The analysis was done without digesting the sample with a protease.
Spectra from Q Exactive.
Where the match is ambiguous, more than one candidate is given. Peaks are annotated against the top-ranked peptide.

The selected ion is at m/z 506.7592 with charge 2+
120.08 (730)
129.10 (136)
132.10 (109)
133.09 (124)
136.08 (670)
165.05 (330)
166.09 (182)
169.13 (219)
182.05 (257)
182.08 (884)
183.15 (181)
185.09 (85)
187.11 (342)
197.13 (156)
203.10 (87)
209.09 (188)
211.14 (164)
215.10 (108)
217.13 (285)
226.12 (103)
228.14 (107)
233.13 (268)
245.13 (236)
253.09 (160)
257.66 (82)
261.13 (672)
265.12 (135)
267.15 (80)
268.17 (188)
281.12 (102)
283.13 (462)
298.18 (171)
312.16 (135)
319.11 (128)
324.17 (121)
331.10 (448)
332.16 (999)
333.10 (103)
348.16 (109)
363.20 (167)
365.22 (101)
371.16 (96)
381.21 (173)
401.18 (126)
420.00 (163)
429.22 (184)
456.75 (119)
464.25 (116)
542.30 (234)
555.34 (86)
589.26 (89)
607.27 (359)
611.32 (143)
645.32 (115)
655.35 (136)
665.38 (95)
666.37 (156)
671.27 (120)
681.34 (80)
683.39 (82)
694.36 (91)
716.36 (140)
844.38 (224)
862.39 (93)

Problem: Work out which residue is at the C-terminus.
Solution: Tyrosine, written Y.

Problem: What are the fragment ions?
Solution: imm(Y) = 136.08, y1 = 182.08, b2-CH4SO = 197.13, a2 = 233.13, b2 = 261.13, y2-H2O = 265.12, b3-CH4SO = 268.17, y2 = 283.13, int(PLS) = 298.18, b3 = 332.16, b4-CH4SO = 365.22, b4 = 429.22, b5 = 542.30, b6-H2O = 611.32, y6 = 681.34

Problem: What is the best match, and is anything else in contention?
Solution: M[+15.9949]LAPLSTTY - high

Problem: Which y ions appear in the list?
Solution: y1, y2 and y6.

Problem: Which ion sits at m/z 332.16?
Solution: At m/z 332.16 the ion is b3, which denotes the first 3 residues (MLA), charge 1+.

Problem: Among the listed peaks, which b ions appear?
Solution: b2, b3, b4 and b5.

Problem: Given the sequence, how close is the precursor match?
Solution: Compared with the calculated m/z (506.7546), the error amounts to +9.0 ppm.